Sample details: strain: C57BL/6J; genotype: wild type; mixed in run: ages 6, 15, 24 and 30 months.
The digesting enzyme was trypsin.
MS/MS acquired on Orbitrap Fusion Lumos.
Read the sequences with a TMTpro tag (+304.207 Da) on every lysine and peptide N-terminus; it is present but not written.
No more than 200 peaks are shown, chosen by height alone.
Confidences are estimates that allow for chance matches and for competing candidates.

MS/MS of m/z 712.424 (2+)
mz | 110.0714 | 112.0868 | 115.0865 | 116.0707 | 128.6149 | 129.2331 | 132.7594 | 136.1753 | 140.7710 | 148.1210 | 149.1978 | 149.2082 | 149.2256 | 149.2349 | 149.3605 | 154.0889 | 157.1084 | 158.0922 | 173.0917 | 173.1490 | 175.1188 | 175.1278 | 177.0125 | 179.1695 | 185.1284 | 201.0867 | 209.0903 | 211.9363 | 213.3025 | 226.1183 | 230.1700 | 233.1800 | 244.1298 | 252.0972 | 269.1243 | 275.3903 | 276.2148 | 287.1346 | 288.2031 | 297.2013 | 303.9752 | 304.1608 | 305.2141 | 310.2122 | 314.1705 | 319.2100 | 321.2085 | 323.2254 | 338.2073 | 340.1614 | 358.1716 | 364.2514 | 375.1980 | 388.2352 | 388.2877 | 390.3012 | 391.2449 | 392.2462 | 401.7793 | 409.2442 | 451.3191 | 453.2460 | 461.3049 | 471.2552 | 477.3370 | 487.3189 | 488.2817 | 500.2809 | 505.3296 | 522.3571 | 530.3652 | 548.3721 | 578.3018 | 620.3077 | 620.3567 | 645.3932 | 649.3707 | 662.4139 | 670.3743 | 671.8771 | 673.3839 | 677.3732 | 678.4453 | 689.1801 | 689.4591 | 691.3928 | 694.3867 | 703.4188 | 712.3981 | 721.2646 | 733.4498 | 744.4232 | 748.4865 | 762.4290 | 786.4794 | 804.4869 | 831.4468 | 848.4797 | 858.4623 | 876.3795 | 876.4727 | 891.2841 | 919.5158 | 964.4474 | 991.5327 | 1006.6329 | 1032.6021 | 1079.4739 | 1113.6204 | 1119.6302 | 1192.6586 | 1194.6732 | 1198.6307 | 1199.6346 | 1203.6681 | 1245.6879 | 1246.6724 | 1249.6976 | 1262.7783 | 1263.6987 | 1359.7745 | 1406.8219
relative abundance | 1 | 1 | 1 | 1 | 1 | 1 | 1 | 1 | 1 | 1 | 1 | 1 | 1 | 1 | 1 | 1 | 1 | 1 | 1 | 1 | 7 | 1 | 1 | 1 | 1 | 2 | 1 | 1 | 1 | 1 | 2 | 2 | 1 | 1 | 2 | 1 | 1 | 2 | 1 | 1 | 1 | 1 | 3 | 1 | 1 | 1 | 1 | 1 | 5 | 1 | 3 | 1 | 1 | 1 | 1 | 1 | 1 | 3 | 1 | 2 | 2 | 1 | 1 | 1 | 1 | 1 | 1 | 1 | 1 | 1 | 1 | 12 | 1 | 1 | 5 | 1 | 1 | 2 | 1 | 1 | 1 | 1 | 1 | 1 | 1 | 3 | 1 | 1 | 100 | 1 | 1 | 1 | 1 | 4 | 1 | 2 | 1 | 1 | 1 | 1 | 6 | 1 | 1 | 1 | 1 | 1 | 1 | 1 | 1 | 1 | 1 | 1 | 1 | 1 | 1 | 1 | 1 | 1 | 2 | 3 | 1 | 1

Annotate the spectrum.
451.3191 -> y1, 548.3721 -> y2, 662.4139 -> y3, 733.4498 -> y4, 804.4869 -> y5, 919.5158 -> y6, 1032.6021 -> y7, 392.2462 -> b1, 505.3296 -> b2, 620.3567 -> b3, 691.3928 -> b4, 762.4290 -> b5, 876.4727 -> b6, 530.3652 -> y2-H2O, 645.3932 -> y3-NH3, 487.3189 -> b2-H2O, 673.3839 -> b4-H2O, 744.4232 -> b5-H2O, 858.4623 -> b6-H2O, 364.2514 -> a1, 477.3370 -> a2, 848.4797 -> a6, 703.4188 -> p-H2O^2, 305.2141 -> cleaved tag

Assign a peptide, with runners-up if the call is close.
SLDAANPK (confidence 99%)

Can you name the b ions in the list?
b1, b2, b3, b4, b5 and b6.

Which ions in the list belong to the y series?
y1, y2, y3, y4, y5, y6 and y7.

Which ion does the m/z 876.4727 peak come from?
The peak at m/z 876.4727 is the ion b6, which here means the first 6 residues (SLDAAN), charge 1+.